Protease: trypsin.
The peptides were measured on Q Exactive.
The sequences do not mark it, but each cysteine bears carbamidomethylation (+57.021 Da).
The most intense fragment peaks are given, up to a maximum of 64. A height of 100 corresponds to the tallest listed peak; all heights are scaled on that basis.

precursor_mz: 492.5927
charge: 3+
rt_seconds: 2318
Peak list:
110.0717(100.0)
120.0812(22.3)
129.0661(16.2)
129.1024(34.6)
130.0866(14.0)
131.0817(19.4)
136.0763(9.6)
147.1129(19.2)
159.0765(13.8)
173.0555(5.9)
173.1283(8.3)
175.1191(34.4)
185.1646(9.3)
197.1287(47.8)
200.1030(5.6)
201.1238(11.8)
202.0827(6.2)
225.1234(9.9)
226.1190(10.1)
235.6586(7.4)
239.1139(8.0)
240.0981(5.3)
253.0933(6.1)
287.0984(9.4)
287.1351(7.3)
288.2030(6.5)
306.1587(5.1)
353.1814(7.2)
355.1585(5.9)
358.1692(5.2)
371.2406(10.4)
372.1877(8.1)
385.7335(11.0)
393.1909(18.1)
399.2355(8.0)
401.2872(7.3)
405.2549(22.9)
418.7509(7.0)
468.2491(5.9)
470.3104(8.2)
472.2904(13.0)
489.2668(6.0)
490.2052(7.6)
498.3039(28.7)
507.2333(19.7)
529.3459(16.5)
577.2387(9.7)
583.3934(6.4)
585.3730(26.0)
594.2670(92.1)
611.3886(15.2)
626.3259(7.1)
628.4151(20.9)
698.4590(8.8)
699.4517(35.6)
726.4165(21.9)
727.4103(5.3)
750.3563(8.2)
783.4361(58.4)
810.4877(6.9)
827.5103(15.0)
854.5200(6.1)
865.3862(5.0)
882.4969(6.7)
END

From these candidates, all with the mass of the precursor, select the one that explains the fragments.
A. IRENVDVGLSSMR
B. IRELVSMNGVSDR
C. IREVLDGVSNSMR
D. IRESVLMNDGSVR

Best fit: C

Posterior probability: 99%
Identified fragments: {"y_1": 175.1191, "y_2": 306.1587, "y_3": 393.1909, "y_4": 507.2333, "y_5": 594.2670, "y_7": 750.3563, "y_8": 865.3862, "b_3": 399.2355, "b_4": 498.3039, "b_5": 611.3886, "b_6": 726.4165, "b_7": 783.4361, "b_8": 882.4969, "y_4-NH3": 490.2052, "y_5-NH3": 577.2387, "a_3": 371.2406, "a_4": 470.3104, "a_5": 583.3934}
Likely interfering peptide: SAQAVQLLR/2 at m/z 493.29, with b_2 159.0765, b_3 287.1351, y_2 288.2030, y_3 401.2872, y_4 529.3459, y_5 628.4151, y_6 699.4517, y_7 827.5103